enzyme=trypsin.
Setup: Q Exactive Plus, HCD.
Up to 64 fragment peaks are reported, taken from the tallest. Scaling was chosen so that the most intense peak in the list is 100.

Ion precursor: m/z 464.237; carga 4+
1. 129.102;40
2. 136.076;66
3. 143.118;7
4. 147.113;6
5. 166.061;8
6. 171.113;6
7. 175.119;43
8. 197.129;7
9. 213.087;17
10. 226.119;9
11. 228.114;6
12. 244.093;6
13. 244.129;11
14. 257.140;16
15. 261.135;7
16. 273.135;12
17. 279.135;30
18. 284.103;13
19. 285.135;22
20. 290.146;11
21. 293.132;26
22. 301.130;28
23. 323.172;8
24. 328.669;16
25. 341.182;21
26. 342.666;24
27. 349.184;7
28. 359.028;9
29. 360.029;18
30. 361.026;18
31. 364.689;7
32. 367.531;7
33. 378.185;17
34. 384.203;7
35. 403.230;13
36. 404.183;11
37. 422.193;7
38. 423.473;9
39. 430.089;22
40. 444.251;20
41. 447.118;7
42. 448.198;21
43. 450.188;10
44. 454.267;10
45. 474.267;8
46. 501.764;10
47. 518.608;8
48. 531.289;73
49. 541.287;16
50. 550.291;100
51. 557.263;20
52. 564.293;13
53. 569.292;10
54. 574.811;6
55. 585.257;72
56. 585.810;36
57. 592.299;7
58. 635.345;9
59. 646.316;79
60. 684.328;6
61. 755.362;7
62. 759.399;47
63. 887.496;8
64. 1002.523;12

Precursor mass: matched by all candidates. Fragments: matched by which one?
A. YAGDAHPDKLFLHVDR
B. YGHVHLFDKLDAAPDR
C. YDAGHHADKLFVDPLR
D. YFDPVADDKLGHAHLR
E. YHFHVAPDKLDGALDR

Option E. b and y ions matched: 3 for A, 3 for B, 2 for C, 2 for D and 24 for E.

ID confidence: 0.99
Annotation: 175.119 y1 +R, 290.146 y2 +D, 403.230 y3 +L, 474.267 y4 +A, 531.289 y5 +G, 646.316 y6 +D, 759.399 y7 +L, 887.496 y8 +K, 444.251 y8(2+), 1002.523 y9 +D, 501.764 y9(2+), 550.291 y10(2+) +P, 585.810 y11(2+) +A, 635.345 y12(2+) +V, 518.608 y14(3+) +FH, 564.293 y15(3+) +H, 423.473 y15(4+), 301.130 b2 +YH, 448.198 b3 +F, 585.257 b4 +H, 293.132 b4(2+), 684.328 b5 +V, 342.666 b5(2+), 755.362 b6 +A, 378.185 b6(2+), 257.140 y5-H2O(2+), 541.287 y10-H2O(2+), 273.135 a2, 557.263 a4, 143.118 VA-CO internal, 171.113 VA internal, 213.087 PD internal, 244.093 DGA internal, 244.129 DK internal, 285.135 HF internal, 341.182 PDK internal, 384.203 FHV internal, 422.193 HFH internal, 454.267 PDKL internal, 569.292 PDKLD internal, 136.076 imm Y